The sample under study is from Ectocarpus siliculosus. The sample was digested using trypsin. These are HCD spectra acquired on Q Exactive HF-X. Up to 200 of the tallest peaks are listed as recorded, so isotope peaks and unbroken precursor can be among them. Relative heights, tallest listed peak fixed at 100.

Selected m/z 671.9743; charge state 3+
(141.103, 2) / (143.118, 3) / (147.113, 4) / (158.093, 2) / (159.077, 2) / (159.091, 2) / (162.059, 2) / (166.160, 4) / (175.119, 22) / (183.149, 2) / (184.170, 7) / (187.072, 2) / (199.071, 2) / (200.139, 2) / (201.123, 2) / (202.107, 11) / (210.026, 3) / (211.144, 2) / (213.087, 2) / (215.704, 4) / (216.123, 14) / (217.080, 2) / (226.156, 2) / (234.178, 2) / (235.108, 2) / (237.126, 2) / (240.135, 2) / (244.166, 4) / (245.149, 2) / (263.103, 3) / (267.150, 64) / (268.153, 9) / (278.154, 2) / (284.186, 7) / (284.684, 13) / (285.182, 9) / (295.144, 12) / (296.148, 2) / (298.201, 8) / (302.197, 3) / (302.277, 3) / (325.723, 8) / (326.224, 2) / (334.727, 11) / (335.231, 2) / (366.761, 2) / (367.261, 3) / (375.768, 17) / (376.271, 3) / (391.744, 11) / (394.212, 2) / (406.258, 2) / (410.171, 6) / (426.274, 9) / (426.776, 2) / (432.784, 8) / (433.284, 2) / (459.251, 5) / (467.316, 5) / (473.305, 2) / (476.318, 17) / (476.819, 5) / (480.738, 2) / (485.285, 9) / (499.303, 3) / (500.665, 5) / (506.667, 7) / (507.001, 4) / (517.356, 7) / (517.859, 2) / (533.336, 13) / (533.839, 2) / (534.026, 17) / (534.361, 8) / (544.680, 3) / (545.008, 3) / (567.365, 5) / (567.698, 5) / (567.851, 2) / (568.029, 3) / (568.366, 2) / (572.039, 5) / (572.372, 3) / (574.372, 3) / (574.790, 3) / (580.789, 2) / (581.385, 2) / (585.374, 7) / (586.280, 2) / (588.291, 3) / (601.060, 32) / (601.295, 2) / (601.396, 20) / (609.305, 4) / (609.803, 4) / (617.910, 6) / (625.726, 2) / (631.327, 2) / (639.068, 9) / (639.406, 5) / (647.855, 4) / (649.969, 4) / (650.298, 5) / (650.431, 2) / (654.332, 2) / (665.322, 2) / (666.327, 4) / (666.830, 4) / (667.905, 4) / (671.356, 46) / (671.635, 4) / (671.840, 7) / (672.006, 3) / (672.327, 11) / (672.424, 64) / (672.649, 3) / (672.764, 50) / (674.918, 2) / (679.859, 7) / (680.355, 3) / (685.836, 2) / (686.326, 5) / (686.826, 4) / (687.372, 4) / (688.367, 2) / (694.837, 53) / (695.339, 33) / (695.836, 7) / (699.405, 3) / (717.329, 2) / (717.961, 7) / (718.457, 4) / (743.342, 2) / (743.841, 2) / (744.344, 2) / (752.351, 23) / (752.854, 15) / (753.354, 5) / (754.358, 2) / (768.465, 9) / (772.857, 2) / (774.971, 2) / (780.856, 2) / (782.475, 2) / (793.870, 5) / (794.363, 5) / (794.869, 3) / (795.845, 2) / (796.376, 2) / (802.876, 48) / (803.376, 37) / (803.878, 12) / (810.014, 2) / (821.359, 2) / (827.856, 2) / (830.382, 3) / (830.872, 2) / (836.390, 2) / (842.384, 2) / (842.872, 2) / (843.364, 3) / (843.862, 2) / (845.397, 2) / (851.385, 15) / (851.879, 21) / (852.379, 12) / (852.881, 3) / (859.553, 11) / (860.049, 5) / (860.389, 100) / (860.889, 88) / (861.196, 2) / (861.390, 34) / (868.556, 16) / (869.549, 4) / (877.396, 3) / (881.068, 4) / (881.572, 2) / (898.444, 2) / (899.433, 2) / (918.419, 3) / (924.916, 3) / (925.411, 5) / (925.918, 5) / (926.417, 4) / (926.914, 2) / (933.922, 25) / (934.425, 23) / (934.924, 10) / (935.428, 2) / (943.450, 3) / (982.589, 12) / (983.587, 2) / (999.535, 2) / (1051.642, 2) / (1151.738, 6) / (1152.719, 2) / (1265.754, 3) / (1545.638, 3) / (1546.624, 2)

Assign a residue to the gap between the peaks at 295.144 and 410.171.
The residue mass of aspartate (D) is 115.027, which matches the gap of 115.027.

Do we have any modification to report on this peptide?
No reportable modification.

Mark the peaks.
y1 +R: 175.119
y3 +FH: 459.251
y4 +E: 588.291
y5 +E: 717.329
y7++ +SR: 480.738
y9++ +SI: 580.789
y10++ +G: 609.305
y11++ +N: 666.327
y12++ +G: 694.837
y13++ +D: 752.351
y14++ +T: 802.876
y15++ +D: 860.389
y16++ +F: 933.922
b2 +FF: 295.144
b3 +D: 410.171
b15++: 851.879
y1-NH3: 158.093
y12-H2O++: 685.836
y12-NH3++: 686.326
y13-H2O++: 743.342
y13-NH3++: 743.841
y14-H2O++: 793.870
y15-H2O++: 851.385
y16-H2O++: 924.916
y16-NH3++: 925.411
b15-H2O++: 842.872
b15-NH3++: 843.364
a2: 267.150
int(DT-H2O): 199.071
int(SI): 201.123
int(DT): 217.080
int(FD-CO): 235.108
int(FD): 263.103
a2 M+1: 268.153
b2 M+1: 296.148
y10++ M+1: 609.803
y11++ M+1: 666.830
y12-NH3++ M+1: 686.826
y12++ M+1: 695.339
y12++ M+2: 695.836
y13-NH3++ M+1: 744.344
y13++ M+1: 752.854
y13++ M+2: 753.354
y14++ M+1: 803.376
y14++ M+2: 803.878
b15-NH3++ M+1: 843.862
b15++ M+1: 852.379
b15++ M+2: 852.881
y15++ M+1: 860.889
y15++ M+2: 861.390
y16-NH3++ M+1: 925.918
y16-NH3++ M+2: 926.417
y16-NH3++ M+3: 926.914
y16++ M+1: 934.425
y16++ M+2: 934.924
y16++ M+3: 935.428

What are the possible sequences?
{"FFDTDGNGSISREEFHR": 0.99}